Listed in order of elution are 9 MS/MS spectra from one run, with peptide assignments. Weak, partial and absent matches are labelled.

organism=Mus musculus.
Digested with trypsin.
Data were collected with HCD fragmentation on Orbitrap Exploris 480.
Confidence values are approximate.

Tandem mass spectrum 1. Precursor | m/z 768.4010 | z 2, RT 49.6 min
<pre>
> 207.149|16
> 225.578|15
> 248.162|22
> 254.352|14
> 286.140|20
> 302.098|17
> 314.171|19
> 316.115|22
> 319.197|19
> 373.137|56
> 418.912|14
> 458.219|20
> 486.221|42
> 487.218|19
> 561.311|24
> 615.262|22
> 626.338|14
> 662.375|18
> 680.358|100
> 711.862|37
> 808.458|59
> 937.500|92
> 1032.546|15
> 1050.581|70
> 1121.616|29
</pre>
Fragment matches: 248.162 = y2 +TK, 319.197 = y3 +A, 680.358 = y6 +PTY, 808.458 = y7 +K, 937.500 = y8 +E, 1050.581 = y9 +I, 1121.616 = y10 +A, 561.311 = y10^2+, 711.862 = y13^2+ +GDE, 286.140 = b3 +IGD, 486.221 = b5 +EA, 302.098 = internal-GDE, 314.171 = internal-EAI, 316.115 = internal-DEA, 373.137 = internal-GDEA
Ranked matches:
* IGDEAIEKPTYATK	99%
Explained intensity: 79% | Backbone bonds with an ion: 9 of 13

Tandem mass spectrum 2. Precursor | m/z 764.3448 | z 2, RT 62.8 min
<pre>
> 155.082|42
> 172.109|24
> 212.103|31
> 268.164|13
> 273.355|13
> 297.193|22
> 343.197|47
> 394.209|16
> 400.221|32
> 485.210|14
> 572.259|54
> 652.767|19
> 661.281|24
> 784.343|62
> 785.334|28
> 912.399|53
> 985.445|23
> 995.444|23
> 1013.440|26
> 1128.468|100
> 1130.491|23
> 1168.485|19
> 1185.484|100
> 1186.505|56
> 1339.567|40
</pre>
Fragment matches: 343.197 = y4, 400.221 = y5 +G, 572.259 = b4, 784.343 = b6 +PD, 912.399 = b7 +Q, 1013.440 = b8 +T, 1128.468 = b9 +D, 1185.484 = b10 +G, 1339.567 = b12 +PG, 995.444 = b8-H2O, 1168.485 = b10-NH3, 661.281 = b12-H2O^2+, 985.445 = a8, 155.082 = internal-GP, 212.103 = internal-GPG, 268.164 = internal-PGL
Ranked matches:
* NWRDPDQTDGPGLG	99%
Explained intensity: 76% | Backbone bonds with an ion: 7 of 13

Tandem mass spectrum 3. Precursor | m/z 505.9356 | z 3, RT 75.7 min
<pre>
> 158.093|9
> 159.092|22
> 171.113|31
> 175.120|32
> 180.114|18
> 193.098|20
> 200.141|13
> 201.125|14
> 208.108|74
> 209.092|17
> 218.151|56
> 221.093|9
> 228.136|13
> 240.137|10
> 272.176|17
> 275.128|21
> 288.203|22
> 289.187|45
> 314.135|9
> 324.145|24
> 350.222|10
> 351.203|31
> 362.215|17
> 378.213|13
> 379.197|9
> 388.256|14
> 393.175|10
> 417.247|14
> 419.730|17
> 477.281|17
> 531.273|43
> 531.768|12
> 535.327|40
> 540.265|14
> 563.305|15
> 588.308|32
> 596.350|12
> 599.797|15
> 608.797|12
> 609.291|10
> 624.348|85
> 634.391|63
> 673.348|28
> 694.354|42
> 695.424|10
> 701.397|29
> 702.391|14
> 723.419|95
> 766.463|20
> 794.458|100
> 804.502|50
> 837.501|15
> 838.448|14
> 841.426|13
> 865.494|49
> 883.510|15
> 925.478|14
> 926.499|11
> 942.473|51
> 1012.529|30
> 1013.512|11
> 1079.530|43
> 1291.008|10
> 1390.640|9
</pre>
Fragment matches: 175.120 = y1 +R, 588.308 = y5, 701.397 = y6 +I, 351.203 = y6^2+, 838.448 = y7 +H, 419.730 = y7^2+, 925.478 = y8 +S, 1012.529 = y9 +S, 563.305 = y10^2+ +L, 673.348 = y12^2+ +GY, 171.113 = b2 +GL, 228.136 = b3 +G, 158.093 = y1-NH3, 200.141 = a3
Ranked matches:
* GLGYLSSHIANVER	99%
Explained intensity: 19% | Backbone bonds with an ion: 9 of 13

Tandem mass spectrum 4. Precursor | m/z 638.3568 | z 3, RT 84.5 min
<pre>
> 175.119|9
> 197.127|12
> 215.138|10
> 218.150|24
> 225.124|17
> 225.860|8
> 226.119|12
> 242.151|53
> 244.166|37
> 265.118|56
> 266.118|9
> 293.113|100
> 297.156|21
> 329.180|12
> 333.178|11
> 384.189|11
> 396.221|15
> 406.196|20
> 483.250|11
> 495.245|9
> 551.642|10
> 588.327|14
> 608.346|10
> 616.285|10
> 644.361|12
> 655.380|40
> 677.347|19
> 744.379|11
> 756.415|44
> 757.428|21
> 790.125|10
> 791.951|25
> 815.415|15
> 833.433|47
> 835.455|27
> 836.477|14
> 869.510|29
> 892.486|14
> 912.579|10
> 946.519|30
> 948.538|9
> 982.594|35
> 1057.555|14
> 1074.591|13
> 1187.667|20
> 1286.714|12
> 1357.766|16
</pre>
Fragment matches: 218.150 = y2 +AK, 333.178 = y3 +D, 677.347 = y6 +SKE, 833.433 = y8 +GV, 946.519 = y9 +L, 1074.591 = y10 +Q, 1187.667 = y11 +L, 1286.714 = y12 +V, 1357.766 = y13 +A, 791.951 = y15^2+ +PQ, 835.455 = y16^2+ +S, 242.151 = b2 +LQ, 329.180 = b3 +S, 815.415 = y8-H2O, 1057.555 = y10-NH3, 225.124 = b2-NH3, 297.156 = internal-PQA, 384.189 = internal-SPQA, 396.221 = internal-PQAV
Ranked matches:
* LQSPQAVLQLGVSKEDAK via the M+2 peak	99%
Explained intensity: 41% | Backbone bonds with an ion: 11 of 17

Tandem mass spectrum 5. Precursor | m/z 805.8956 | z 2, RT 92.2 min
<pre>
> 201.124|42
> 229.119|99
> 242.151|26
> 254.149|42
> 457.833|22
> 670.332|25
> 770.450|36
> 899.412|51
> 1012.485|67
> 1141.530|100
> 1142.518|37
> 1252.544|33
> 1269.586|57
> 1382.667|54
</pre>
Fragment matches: 670.332 = y5, 1012.485 = y8 +LND, 1141.530 = y9 +E, 1269.586 = y10 +Q, 1382.667 = y11 +L, 229.119 = b2 +VE, 201.124 = a2, 242.151 = internal-LQ
Ranked matches:
* VELQELNDRFANY	99%
Explained intensity: 68% | Backbone bonds with an ion: 5 of 12

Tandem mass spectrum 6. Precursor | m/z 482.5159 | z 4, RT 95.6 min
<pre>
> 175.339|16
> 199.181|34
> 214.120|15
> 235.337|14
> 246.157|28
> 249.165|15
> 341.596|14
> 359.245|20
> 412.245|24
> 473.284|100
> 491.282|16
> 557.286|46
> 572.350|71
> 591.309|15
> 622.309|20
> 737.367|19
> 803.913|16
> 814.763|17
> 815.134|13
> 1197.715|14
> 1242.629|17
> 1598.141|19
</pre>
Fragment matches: 246.157 = y2 +AR, 359.245 = y3 +I, 473.284 = y4 +N, 572.350 = y5 +V, 557.286 = b10^2+, 1242.629 = b11 +E, 214.120 = internal-VN
Ranked matches:
* IKHSGNITFDEIVNIAR	90%
Explained intensity: 53% | Backbone bonds with an ion: 6 of 16

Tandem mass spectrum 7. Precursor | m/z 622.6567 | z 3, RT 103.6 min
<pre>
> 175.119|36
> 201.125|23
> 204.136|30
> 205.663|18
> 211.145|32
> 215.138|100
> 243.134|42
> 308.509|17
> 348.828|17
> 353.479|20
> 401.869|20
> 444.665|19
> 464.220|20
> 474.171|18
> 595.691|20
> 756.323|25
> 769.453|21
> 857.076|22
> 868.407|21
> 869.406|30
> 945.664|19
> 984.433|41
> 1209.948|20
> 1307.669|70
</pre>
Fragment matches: 204.136 = y2 +GK, 464.220 = y4 +EM, 756.323 = y6 +YE, 869.406 = y7 +L, 984.433 = y8 +D, 1307.669 = y11 +PII, 243.134 = b2 +LE, 769.453 = b7, 215.138 = a2, 211.145 = internal-PI
Ranked matches:
* LESTKPIIDLYEEMGK	99%
Explained intensity: 59% | Backbone bonds with an ion: 8 of 15

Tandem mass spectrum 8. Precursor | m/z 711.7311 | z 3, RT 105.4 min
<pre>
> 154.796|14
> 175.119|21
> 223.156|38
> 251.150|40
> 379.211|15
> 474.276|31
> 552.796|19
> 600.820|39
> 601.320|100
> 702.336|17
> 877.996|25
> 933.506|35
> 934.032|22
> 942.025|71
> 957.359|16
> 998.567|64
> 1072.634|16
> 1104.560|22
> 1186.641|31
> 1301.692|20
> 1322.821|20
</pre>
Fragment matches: 175.119 = y1 +R, 1186.641 = y10, 877.996 = y15^2+, 942.025 = y16^2+ +Q, 998.567 = y17^2+ +L, 251.150 = b2 +HL, 379.211 = b3 +Q, 474.276 = b8^2+, 933.506 = y16-NH3^2+, 223.156 = a2
Ranked matches:
* HLQLAIRN(deam)DEELNKLLGR	80%
* HLQLAIRNDEELN(deam)KLLGR	5%
* other	15%

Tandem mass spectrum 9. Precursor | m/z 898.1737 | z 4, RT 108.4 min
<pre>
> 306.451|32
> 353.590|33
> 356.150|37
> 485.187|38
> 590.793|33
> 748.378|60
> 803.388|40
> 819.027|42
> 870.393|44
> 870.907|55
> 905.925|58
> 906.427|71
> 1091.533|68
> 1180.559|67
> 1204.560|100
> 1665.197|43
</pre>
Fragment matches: 748.378 = y12^2+, 905.925 = y15^2+ +AED, 1091.533 = y18^2+ +EEL, 1204.560 = y20^2+ +PE, 803.388 = y20^3+, 1180.559 = b11, 590.793 = b11^2+, 485.187 = internal-PEEE, 906.427 = y15^2+ M+1
Ranked matches:
* EAGHGTQKEEIPEEELAEDVEEIDHAERELR via the M+2 peak	60%
* other	40%